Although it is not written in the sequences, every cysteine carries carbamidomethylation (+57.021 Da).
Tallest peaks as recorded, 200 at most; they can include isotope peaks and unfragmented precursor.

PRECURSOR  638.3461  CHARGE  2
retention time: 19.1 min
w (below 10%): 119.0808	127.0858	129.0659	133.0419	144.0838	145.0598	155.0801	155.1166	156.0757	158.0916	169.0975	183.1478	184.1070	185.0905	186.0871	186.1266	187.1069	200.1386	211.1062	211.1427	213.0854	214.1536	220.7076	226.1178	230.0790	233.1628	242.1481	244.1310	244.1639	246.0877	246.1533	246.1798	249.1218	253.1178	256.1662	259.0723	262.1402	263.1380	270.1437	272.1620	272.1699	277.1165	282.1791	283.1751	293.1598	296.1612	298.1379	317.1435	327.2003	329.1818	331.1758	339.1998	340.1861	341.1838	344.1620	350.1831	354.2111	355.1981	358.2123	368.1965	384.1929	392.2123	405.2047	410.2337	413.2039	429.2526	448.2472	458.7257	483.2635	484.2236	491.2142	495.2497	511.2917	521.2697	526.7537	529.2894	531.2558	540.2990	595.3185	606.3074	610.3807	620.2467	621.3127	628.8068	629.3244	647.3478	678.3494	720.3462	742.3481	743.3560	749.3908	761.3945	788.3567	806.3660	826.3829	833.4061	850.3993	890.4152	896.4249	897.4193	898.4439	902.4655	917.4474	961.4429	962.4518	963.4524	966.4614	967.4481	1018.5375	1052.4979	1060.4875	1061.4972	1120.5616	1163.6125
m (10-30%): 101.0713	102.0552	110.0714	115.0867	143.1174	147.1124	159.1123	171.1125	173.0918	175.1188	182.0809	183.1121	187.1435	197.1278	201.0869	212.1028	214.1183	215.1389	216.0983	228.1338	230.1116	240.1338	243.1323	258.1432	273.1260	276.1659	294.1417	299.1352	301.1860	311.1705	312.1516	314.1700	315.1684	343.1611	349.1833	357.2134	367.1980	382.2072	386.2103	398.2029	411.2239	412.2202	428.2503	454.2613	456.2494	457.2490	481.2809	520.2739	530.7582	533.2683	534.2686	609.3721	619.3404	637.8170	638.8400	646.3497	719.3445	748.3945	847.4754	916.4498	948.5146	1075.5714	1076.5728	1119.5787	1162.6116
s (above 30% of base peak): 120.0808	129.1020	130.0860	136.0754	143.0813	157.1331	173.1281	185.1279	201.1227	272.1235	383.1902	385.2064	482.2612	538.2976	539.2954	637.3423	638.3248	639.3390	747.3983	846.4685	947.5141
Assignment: LSGATVTIQETR, very strong
Chemical formula: C53H94N16O20; Calculated mass: 1274.6830 Da; Matched intensity: 23%; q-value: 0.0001; Order not fixed by the main ion series: none
Peak annotations:
* 101.07 = Imm-Q
* 102.06 = Imm-E
* 158.09 = y(1)-NH3
* 173.13 = a(2)
* 175.12 = y(1)
* 183.11 = b(2)-H2O
* 201.12 = b(2)
* 212.10 = GAT-H2O internal
* 216.10 = SGA internal
* 230.11 = GAT internal
* 240.13 = b(3)-H2O
* 258.14 = b(3)
* 272.16 = ATV internal
* 276.17 = y(2)
* 301.19 = a(4)
* 311.17 = b(4)-H2O
* 317.14 = SGAT internal
* 329.18 = b(4)
* 405.20 = y(3)
* 412.22 = b(5)-H2O
* 511.29 = b(6)-H2O
* 533.27 = y(4)
* 534.27 = y(4) M+1
* 629.32 = y(5)-NH3
* 646.35 = y(5)
* 647.35 = y(5) M+1
* 747.40 = y(6)
* 846.47 = y(7)
* 847.48 = y(7) M+1
* 947.51 = y(8)
* 948.51 = y(8) M+1
* 1075.57 = y(10)
* 1076.57 = y(10) M+1
* 1162.61 = y(11)
* 1163.61 = y(11) M+1
Probable co-eluting peptide: IAEAM[+15.9949]M[+15.9949]FVSSR (2+), giving b(2) 185.13, b(3) 314.17, y(3) 349.18, b(4) 385.21, y(4) 448.25, y(5) 595.32

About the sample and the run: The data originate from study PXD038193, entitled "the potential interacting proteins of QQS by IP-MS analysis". Organism: Arabidopsis thaliana. The sample: material: anthers; time: flower stage 12-15; genotype: wild type; extract: anti-FLAG immunoprecipitation. Protein cleavage by trypsin. The instrument in this experiment was LTQ; ions were fragmented by HCD.